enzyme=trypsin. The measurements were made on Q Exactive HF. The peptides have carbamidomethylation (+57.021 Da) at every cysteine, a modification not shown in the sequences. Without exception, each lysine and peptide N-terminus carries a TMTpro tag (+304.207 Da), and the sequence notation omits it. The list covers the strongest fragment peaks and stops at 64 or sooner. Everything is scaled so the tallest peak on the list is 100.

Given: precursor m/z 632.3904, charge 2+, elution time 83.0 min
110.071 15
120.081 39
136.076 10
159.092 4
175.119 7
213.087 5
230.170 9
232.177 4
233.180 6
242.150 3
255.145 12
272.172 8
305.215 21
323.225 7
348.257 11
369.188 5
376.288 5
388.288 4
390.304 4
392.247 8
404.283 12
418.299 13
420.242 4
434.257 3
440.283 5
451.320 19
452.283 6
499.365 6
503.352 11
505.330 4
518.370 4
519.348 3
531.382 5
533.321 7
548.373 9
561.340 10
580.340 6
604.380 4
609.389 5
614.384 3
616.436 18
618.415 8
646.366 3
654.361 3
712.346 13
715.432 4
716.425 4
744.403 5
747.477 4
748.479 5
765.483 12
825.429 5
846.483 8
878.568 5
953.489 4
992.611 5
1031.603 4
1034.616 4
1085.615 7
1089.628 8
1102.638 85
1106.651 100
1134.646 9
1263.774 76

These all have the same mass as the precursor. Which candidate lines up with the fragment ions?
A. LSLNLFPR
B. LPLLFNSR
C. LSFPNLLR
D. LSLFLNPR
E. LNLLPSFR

D

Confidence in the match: very high
Labelled peaks:
  120.081 immonium F
  175.119 y1
  255.145 y2-NH3
  272.172 y2
  305.215 cleaved tag
  369.188 y3-NH3
  390.304 a1
  418.299 b1
  505.330 b2
  618.415 b3
  646.366 y5
  747.477 b4-H2O
  765.483 b4
  846.483 y7
  878.568 b5
  992.611 b6
  1263.774 precursor